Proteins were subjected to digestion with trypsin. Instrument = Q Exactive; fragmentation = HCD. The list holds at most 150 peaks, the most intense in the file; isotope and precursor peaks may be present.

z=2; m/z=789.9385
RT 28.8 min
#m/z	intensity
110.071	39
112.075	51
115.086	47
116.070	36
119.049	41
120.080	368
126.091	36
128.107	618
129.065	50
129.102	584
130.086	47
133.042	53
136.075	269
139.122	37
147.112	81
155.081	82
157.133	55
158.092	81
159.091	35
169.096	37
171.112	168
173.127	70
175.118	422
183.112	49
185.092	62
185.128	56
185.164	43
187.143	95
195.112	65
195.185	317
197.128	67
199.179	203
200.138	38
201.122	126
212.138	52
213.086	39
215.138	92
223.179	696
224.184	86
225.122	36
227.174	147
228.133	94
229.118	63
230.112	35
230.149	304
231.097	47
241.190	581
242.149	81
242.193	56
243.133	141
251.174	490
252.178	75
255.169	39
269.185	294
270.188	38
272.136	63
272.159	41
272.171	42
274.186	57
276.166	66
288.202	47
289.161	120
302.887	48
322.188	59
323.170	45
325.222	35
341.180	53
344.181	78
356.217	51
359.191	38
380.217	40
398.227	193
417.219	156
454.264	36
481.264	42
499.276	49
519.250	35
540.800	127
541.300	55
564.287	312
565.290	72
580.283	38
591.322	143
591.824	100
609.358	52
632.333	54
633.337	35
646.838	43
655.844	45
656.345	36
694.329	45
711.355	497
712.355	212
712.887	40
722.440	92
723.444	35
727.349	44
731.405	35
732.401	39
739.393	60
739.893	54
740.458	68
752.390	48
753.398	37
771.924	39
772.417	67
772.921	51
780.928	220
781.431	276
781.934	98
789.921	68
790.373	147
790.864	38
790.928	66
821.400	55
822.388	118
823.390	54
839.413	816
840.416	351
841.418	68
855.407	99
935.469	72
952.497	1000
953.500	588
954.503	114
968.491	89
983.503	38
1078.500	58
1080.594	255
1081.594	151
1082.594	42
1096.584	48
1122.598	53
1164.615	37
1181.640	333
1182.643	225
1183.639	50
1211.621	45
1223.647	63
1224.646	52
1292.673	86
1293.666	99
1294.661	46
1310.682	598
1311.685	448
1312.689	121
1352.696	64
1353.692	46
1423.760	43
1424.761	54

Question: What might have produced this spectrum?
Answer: [+42.0106]-LLETKLQFFQNR (very likely, 85%) / something else (long shot, 15%)

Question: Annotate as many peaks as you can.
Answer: 175.118 [y1], 289.161 [y2], 417.219 [y3], 564.287 [y4], 711.355 [y5], 839.413 [y6], 952.497 [y7], 1080.594 [y8], 540.800 [y8(2+)], 1181.640 [y9], 591.322 [y9(2+)], 1310.682 [y10], 655.844 [y10(2+)], 1423.760 [y11], 269.185 [b2], 398.227 [b3], 499.276 [b4], 740.458 [b6], 158.092 [y1-17], 272.136 [y2-17], 694.329 [y5-17], 822.388 [y6-17], 935.469 [y7-17], 1164.615 [y9-17], 1292.673 [y10-18], 1293.666 [y10-17], 646.838 [y10-18(2+)], 251.174 [b2-18], 380.217 [b3-18], 481.264 [b4-18], 609.358 [b5-18], 722.440 [b6-18], 128.107 [a1], 241.190 [a2], 780.928 [precursor-18(2+)], 212.138 [int TK-18], 213.086 [int ET-18], 215.138 [int LE-28], 225.122 [int LE-18], 230.149 [int TK], 231.097 [int ET], 242.149 [int LQ], 243.133 [int LE], 341.180 [int ETK-18], 344.181 [int LET], 359.191 [int ETK], 120.080 [immonium F], 242.193 [a2 iso1], 252.178 [b2-18 iso1], 270.188 [b2 iso1], 541.300 [y8(2+) iso1], 565.290 [y4 iso1], 591.824 [y9(2+) iso1], 656.345 [y10(2+) iso1], 712.355 [y5 iso1], 723.444 [b6-18 iso1], 781.431 [precursor-18(2+) iso1], 781.934 [precursor-18(2+) iso2], 823.390 [y6-17 iso1], 840.416 [y6 iso1], 841.418 [y6 iso2], 953.500 [y7 iso1], 954.503 [y7 iso2], 1081.594 [y8 iso1], 1082.594 [y8 iso2], 1182.643 [y9 iso1], 1183.639 [y9 iso2], 1294.661 [y10-17 iso1], 1311.685 [y10 iso1], 1312.689 [y10 iso2], 1424.761 [y11 iso1]

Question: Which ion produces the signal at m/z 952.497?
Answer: Identity of m/z 952.497: y7 - the last 7 residues (LQFFQNR), charge 1+.

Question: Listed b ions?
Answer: b2, b3, b4 and b6.

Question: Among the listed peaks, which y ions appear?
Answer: y1, y2, y3, y4, y5, y6, y7, y8, y9, y10 and y11.